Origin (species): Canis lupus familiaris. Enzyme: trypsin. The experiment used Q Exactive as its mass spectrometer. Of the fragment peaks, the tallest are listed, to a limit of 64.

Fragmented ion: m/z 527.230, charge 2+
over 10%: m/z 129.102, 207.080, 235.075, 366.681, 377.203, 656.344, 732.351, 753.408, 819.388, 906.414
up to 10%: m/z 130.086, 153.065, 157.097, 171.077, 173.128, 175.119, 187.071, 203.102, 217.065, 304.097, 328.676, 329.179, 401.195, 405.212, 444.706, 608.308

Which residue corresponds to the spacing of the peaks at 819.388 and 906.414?
Taking the difference yields 87.026, in agreement with serine (S), residue mass 87.032.

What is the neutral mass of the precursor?
1052.445 Da, from (m/z − 1.00728) × 2.

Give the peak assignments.
y1 at 175.12 | y3 at 405.21 | y6 at 732.35 | y6²⁺ at 366.68 | y7 at 819.39 | y8 at 906.41 | b2 at 235.08 | y7-H2O²⁺ at 401.20 | y8-H2O²⁺ at 444.71 | b2-CH4SO at 171.08 | b2-H2O at 217.07 | b3-H2O at 304.10 | a2 at 207.08

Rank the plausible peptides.
M[Oxidation]SSPTETER (very strong)